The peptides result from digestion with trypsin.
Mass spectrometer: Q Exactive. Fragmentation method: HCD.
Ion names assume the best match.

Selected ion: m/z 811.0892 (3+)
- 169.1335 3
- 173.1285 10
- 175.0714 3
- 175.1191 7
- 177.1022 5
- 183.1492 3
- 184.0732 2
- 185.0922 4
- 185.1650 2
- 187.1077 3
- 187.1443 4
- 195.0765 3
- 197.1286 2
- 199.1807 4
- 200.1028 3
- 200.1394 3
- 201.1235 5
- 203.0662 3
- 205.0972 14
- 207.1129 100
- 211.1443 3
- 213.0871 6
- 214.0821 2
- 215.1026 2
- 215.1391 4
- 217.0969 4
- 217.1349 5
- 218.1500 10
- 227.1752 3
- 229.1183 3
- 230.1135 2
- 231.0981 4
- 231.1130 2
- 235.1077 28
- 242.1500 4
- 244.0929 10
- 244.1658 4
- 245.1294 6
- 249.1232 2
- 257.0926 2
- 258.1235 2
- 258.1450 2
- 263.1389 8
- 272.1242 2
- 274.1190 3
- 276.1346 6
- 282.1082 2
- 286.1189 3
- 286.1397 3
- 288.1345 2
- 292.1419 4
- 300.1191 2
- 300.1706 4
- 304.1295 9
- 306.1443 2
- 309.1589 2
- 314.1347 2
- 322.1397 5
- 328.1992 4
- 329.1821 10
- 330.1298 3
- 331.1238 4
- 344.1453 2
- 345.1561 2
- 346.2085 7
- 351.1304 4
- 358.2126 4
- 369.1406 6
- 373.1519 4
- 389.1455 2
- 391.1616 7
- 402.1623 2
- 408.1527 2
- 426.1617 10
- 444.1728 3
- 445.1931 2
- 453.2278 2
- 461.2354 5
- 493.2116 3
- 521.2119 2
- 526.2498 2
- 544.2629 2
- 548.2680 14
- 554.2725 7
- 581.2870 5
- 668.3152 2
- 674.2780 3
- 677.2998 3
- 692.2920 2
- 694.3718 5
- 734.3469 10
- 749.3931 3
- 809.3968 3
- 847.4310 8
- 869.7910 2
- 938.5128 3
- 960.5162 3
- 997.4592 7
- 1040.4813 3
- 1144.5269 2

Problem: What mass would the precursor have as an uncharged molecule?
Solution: Take the m/z, subtract 1.00728, multiply what remains by 3, and you get 2430.246 Da.

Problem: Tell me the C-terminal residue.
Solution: K, that is, lysine.

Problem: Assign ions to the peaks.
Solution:
mz,ion
218.1500,y2 +AK
346.2085,y3 +Q
461.2354,y4 +D
548.2680,y5 +S
734.3469,y6 +W
847.4310,y7 +L
960.5162,y8 +I
938.5128,y16 2+
235.1077,b2 +SF
322.1397,b3 +S
200.1394,y2-H2O
201.1235,y2-NH3
328.1992,y3-H2O
329.1821,y3-NH3
217.0969,b2-H2O
304.1295,b3-H2O
391.1616,b4-H2O
207.1129,a2
175.0714,int. SS
199.1807,int. IL-CO
200.1028,int. QA
203.0662,int. SD
217.1349,int. PF-CO
227.1752,int. IL
244.0929,int. DQ
245.1294,int. PF
274.1190,int. WS
288.1345,int. FSA-H2O
300.1706,int. LW
306.1443,int. FSA
331.1238,int. SDQ
358.2126,int. PFL
389.1455,int. WSD
402.1623,int. SDQA

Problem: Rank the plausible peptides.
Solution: SFSSFSALRPFLMILWSDQAK [99%]
Looks chimeric with: FGADSFGMDLGAFMR (2+), giving y1 175.1191, b2 205.0972, b3 276.1346, y3 453.2278, y5 581.2870, y6 694.3718, y7 809.3968, y9 997.4592, y10 1144.5269